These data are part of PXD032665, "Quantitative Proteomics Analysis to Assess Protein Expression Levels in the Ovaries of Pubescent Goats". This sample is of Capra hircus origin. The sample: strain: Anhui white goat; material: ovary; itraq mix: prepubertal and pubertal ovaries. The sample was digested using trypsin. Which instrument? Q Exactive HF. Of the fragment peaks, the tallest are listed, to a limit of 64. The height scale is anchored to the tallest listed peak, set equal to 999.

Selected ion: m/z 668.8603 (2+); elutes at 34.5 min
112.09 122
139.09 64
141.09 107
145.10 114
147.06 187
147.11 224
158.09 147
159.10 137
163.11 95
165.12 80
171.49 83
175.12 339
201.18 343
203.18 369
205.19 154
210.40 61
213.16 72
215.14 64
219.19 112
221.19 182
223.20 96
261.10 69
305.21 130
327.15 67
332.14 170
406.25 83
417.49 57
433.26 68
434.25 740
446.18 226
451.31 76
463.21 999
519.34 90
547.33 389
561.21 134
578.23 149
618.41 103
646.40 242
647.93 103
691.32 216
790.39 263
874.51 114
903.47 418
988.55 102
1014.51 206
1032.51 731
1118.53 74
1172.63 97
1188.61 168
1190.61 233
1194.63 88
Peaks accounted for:
  175.12 y1
  463.21 y3
  578.23 y4
  691.32 y5
  790.39 y6
  903.47 y7
  434.25 b1
  547.33 b2
  646.40 b3
  874.51 b5
  988.55 b6
  158.09 y1-NH3
  332.14 y2-NH3
  446.18 y3-NH3
  561.21 y4-NH3
  406.25 a1
  519.34 a2
  618.41 a3
  213.16 int. LV
  112.09 immonium R-NH3
  305.21 whole tag
Suggested sequence: (itraq8)-ELVLDNC(pam)R
Match confidence: 0.90
Modifications: an iTRAQ 8-plex tag on the N-terminus and propionamide on C7; Chemical formula: C49[13C]7H97N16[15N]O18S; Theoretical neutral mass: 1335.7123 Da; Precursor mass error: -4.7 ppm; Share of listed intensity explained: 54%; Observed mass: 1335.706 Da